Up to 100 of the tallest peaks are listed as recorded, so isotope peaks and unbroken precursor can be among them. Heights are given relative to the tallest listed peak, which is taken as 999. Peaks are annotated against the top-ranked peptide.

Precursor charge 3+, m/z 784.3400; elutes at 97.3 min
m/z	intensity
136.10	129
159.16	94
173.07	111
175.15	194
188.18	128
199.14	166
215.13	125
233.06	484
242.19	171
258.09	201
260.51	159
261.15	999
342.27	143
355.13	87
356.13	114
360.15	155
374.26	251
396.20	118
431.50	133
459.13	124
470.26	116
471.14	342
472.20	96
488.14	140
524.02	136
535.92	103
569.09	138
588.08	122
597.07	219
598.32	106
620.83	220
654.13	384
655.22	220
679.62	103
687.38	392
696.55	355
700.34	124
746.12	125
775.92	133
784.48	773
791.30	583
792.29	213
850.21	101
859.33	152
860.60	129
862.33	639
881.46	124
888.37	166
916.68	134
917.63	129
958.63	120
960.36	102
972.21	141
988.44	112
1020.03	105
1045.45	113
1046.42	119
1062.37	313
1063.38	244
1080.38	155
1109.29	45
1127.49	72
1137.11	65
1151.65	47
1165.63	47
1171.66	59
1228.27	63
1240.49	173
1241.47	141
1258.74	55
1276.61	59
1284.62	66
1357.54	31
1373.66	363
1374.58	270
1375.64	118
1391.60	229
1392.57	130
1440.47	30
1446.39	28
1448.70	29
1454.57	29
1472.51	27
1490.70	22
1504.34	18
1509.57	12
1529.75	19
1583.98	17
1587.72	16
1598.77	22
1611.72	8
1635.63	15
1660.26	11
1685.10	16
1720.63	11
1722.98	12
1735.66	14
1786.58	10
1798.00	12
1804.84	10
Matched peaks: y1 +R = 175.15; y5 = 654.13; y6 +H = 791.30; y6++ = 396.20; y7 +A = 862.33; y8 +W[Dioxidation] = 1080.38; y11 +PTL = 1391.60; y11++ = 696.55; y12 +V = 1490.70; y13+++ +D = 535.92; y14 +D = 1720.63; y17++ +IQE = 1046.42; b2 +ME = 261.15; b3 +I = 374.26; b8 = 960.36; y8-H2O = 1062.37; y10-H2O = 1276.61; y11-H2O++ = 687.38; b3-H2O = 356.13; a2 = 233.06; y4 or y9++ = 597.07; y12++ or b6 = 746.12; y6 isotope = 792.29; y8-H2O isotope = 1063.38; y11 isotope = 1392.57
Interpretation: MEIQEDDVPTLW[Dioxidation]AHGFC[Carbamidomethyl]DR (prob. 90%)
PTMs: dioxidation on W12 and carbamidomethylation on C17
Theoretical neutral mass: 2349.9994 Da
Matched intensity: 44%
Backbone bonds with an ion: 11 of 18
From protein: Beta-crystallin B1 (crybb1, Q6DGZ8)
Observed mass: 2349.998 Da

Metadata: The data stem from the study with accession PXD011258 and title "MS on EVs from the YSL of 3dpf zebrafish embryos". Sample species: Danio rerio. The sample: material: extracellular vesicles. Protease: trypsin. Setup: LTQ Orbitrap, HCD. MS2 resolution: low (0.5 m/z tolerance).